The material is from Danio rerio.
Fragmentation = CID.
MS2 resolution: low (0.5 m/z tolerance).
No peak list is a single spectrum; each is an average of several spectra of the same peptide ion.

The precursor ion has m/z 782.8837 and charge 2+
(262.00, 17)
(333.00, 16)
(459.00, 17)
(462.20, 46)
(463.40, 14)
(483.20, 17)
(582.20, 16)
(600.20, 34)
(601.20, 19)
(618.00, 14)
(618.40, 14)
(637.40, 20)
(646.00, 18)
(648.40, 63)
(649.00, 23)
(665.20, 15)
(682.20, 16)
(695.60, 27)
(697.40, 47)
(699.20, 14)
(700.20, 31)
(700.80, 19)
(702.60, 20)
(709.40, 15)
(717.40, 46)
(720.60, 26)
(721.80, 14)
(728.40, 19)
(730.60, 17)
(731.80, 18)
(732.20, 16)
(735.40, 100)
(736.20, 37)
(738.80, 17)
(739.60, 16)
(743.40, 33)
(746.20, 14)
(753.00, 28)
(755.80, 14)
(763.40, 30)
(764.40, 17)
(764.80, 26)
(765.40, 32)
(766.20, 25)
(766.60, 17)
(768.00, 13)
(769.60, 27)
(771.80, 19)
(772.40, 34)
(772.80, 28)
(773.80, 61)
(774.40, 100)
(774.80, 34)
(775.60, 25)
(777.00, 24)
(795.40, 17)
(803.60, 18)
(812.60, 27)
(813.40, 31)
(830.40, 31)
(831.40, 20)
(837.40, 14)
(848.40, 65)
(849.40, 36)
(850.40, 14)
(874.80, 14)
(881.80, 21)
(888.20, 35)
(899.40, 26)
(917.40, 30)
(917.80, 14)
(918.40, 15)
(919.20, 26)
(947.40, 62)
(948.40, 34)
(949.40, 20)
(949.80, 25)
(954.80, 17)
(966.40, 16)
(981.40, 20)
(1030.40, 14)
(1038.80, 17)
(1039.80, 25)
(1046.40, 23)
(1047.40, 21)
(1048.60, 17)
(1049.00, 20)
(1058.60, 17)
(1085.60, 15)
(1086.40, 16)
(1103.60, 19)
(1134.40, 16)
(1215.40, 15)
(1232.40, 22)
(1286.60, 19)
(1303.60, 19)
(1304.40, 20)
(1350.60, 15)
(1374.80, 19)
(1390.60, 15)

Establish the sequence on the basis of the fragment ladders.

At charge 2+, a precursor m/z of 782.8837 gives a neutral mass of 1563.753 Da.

y series, read from the C-terminus, starting from water plus a proton (19.018):
y2 262.00: +242.98 = maybe D + K/Q, or E + N, or G + W, or R + S; order not shown
y3 333.00: +71.00 = A
y4 462.20: +129.20 = E
y5 648.40: +186.20 = W
y6 735.40: +87.00 = S
y7 848.40: +113.00 = L/I
y8 947.40: +99.00 = V
y9 1046.40: +99.00 = V
Last y ion to whole peptide (MH+): 518.36 = a gap, not read here

b series, N-terminal end first, starting from the mass of a proton (1.007):
b ion 618.40: +617.39 = a gap, not read here
b ion 717.40: +99.00 = V
b ion 830.40: +113.00 = L/I
b ion 917.40: +87.00 = S
b ion 1103.60: +186.20 = W
b ion 1232.40: +128.80 = E
b ion 1303.60: +71.20 = A
b ion 1390.60: +87.00 = S
From the final b ion to the full peptide (MH+, water subtracted): 156.15 = R

Reading, N- to C-terminus: (518.36 Da)VVLSWEASR (unresolved stretches are given as masses). L = Leu or Ile.

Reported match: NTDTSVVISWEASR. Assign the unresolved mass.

Gap 518.36 -> NTDTS (518.197)
Total: 1563.753 Da calculated, 1563.753 Da from the precursor.

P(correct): 99%
Ions assigned: 262.00 (y2) | 333.00 (y3) | 462.20 (y4) | 463.40 (y4 13C) | 600.20 (b6-H2O) | 618.40 (b6) | 648.40 (y5) | 717.40 (b7) | 735.40 (y6) | 773.80 (parent-H2O++) | 830.40 (b8) | 831.40 (b8 13C) | 848.40 (y7) | 849.40 (y7 13C) | 899.40 (b9-H2O) | 917.40 (b9) | 947.40 (y8) | 948.40 (y8 13C) | 1046.40 (y9) | 1085.60 (b10-H2O) | 1086.40 (b10-NH3) | 1103.60 (b10) | 1232.40 (b11) | 1286.60 (b12-NH3) | 1303.60 (b12) | 1390.60 (b13)